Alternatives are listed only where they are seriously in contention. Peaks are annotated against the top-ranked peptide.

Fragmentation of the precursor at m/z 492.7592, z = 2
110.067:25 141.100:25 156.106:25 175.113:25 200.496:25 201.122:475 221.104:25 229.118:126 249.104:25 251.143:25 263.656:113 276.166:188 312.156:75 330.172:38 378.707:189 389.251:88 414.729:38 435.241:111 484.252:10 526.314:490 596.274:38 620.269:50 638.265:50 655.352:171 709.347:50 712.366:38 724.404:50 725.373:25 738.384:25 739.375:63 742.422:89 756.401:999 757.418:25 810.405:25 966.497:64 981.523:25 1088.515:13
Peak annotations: a(2) at 201.12, b(2) at 229.12, y(4)++ at 263.66, y(2) at 276.17, b(3)-H2O at 312.16, b(3) at 330.17, y(6)++ at 378.71, y(3) at 389.25, y(7)++ at 435.24, precursor-NH3++ at 484.25, y(4) at 526.31, b(5) at 596.27, y(5) at 655.35, b(6) at 709.35, y(6)-H2O at 738.38, y(6)-NH3 at 739.38, y(6) at 756.40, b(7) at 810.41
Proposed sequence: DITEHLTR - near certain, 99%
Error: +0.2 ppm
Intensity explained: 83%
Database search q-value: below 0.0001
Neutral mass: 983.504 Da
Order not fixed by the main ion series: none

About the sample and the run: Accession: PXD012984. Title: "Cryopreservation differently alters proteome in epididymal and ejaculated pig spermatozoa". The sample derives from Sus scrofa domesticus. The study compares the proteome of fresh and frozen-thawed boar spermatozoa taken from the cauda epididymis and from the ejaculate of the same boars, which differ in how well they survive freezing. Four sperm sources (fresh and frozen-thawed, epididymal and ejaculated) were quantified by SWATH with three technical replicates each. The protease used was trypsin. Recorded on TripleTOF 5600.